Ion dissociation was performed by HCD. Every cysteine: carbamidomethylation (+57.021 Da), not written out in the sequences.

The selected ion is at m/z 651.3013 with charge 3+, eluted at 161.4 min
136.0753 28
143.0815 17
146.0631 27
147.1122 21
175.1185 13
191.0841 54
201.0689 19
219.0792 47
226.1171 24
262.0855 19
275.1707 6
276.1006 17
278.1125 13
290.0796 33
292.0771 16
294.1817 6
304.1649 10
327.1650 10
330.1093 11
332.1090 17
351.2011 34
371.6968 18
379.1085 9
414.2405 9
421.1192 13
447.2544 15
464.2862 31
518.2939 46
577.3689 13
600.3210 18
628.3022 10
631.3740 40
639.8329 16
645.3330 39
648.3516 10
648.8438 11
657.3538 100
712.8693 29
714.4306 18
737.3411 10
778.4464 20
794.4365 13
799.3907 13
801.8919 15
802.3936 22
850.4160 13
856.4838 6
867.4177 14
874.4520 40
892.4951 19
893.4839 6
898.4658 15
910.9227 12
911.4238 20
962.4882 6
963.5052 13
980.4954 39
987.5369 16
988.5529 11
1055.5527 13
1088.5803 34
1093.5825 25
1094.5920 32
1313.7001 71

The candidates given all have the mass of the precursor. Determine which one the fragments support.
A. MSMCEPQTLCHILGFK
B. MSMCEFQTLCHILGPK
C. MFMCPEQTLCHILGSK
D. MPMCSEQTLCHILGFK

Option A.

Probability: 99%
Ions assigned: 147.1122 [y(1)]; 294.1817 [y(2)]; 351.2011 [y(3)]; 464.2862 [y(4)]; 577.3689 [y(5)]; 714.4306 [y(6)]; 874.4520 [y(7)]; 987.5369 [y(8)]; 1088.5803 [y(9)]; 1313.7001 [y(11)]; 657.3538 [y(11)++]; 801.8919 [y(13)++]; 867.4177 [y(14)++]; 910.9227 [y(15)++]; 219.0792 [b(2)]; 447.2544 [y(4)-NH3]; 600.3210 [y(10)-NH3++]; 648.3516 [y(11)-H2O++]; 648.8438 [y(11)-NH3++]; 712.8693 [y(12)-H2O++]; 201.0689 [b(2)-H2O]; 332.1090 [b(3)-H2O]; 191.0841 [a(2)]; 226.1171 [PQ internal]; 262.0855 [CE-CO internal]; 290.0796 [CE internal]; 292.0771 [MC internal]; 327.1650 [PQT internal]; 379.1085 [SMC internal]; 421.1192 [MCE internal]; 737.3411 [PQTLCH internal]; 802.3936 [y(13)++ iso1]; 911.4238 [y(15)++ iso1]